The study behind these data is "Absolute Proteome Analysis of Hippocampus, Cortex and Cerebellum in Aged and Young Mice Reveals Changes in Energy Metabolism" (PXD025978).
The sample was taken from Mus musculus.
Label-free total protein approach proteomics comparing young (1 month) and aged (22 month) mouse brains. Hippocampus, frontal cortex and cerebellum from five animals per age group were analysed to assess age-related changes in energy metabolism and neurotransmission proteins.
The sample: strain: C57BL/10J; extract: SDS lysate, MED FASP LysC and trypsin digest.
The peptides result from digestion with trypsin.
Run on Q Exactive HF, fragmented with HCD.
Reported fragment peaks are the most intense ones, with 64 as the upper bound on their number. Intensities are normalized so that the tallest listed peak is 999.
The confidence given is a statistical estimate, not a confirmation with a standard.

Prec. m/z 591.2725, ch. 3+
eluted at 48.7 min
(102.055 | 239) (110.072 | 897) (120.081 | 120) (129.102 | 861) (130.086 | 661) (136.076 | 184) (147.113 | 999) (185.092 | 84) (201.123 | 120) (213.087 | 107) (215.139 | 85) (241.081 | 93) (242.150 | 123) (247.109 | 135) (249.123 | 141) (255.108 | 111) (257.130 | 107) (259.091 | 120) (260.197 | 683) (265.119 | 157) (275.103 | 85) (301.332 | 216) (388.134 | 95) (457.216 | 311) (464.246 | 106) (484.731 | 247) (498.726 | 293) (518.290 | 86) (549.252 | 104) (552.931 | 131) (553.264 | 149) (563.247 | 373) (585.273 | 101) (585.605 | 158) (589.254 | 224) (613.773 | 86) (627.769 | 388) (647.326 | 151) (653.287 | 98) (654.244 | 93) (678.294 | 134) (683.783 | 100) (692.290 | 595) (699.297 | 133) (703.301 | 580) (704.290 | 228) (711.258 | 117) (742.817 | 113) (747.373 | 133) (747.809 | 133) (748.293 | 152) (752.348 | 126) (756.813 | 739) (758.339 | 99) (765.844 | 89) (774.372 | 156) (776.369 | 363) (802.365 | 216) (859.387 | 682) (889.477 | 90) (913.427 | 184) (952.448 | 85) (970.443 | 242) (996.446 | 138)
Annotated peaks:
147.113  y(1)
260.197  y(2)
647.326  y(5)
776.369  y(6)
913.427  y(7)
457.216  y(7)^2
970.443  y(8)
552.931  y(13)^3
589.254  b(4)
703.301  b(5)
802.365  b(6)
859.387  b(7)
996.446  b(8)
498.726  b(8)^2
563.247  b(9)^2
627.769  b(10)^2
692.290  b(11)^2
756.813  b(12)^2
129.102  y(1)-H2O
130.086  y(1)-NH3
255.108  b(2)-NH3
683.783  b(11)-NH3^2
747.809  b(12)-H2O^2
748.293  b(12)-NH3^2
774.372  a(6)
585.273  precursor-H2O^3
241.081  internal EE-H2O
259.091  internal EE
388.134  internal EEE
102.055  immonium E
110.072  immonium H
553.264  y(13)^3 isotope
585.605  precursor-H2O^3 isotope
Suggested sequence: DRWMNVGHEEEELK [high]
PTMs: none
Formula: C75H114N22O26S
Calculated mass: 1770.7995 Da
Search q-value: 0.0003
From protein: Serine/threonine-protein kinase MARK1 (Mark1, Q8VHJ5)
Position in protein: 308-321
Organism: Mus musculus
Order not shown by the fragments: R2-M4